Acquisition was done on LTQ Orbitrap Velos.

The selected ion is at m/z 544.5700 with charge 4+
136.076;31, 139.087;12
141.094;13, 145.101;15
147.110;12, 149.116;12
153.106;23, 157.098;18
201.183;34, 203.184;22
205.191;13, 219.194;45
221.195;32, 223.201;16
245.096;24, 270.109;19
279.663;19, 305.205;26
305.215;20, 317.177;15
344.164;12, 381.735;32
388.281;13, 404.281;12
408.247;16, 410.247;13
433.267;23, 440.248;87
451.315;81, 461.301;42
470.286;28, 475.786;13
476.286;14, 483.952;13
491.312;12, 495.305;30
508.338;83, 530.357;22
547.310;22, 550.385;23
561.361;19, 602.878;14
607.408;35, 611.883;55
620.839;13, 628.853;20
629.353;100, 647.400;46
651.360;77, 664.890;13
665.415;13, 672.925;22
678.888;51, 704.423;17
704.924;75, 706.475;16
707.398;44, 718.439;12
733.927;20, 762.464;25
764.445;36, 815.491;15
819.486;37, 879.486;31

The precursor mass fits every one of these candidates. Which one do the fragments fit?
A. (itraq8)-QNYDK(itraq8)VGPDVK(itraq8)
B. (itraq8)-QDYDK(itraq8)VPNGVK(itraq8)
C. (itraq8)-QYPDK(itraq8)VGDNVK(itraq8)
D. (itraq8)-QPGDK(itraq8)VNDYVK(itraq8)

Selected: A, (itraq8)-QNYDK(itraq8)VGPDVK(itraq8).

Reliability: almost certain
Matched peaks: b5^2+ 629.35 | y1 451.32 | b6^2+ 678.89 | y3-H2O 647.40 | b7^2+ 707.40 | y5 819.49 | y4^2+ 381.74 | imm(Y) 136.08 | y4 762.46 | y2 550.39 | b1 433.27 | b2 547.31 | tag ion 305.22 | GPD internal 270.11 | DK(itraq8)VG internal 704.42 | y5^2+ 410.25 | y3 665.42 | b5-NH3^2+ 620.84